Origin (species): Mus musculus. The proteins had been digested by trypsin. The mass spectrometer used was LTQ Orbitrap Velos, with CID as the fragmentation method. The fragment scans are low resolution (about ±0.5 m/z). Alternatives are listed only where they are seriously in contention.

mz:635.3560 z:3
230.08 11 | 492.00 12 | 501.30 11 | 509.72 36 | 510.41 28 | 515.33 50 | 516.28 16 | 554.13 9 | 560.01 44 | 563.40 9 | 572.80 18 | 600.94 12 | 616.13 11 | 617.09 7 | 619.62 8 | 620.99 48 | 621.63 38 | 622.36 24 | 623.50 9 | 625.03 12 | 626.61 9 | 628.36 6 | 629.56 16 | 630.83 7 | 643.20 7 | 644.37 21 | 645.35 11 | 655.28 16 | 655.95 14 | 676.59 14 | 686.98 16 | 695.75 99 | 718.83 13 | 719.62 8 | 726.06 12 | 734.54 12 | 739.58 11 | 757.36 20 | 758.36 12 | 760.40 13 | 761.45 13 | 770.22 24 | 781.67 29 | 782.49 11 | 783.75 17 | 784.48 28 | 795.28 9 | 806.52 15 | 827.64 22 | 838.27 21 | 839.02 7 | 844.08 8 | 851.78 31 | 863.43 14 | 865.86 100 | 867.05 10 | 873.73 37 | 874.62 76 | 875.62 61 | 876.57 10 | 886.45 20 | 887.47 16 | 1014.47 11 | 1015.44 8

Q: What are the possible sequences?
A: (tmt)-LGDELEQIRPSVYR
Estimated confidence: 99%

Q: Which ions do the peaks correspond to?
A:
509.72 → y8++
515.33 → b3
516.28 → b3 isotope
621.63 → y5
629.56 → parent-H2O+++
630.83 → y10++
644.37 → b4
645.35 → b4 isotope
695.75 → y11++
734.54 → b11++
757.36 → b5
758.36 → b5 isotope
760.40 → y6-NH3
781.67 → y13++
865.86 → b13++
886.45 → b6
1014.47 → b7
1015.44 → b7 isotope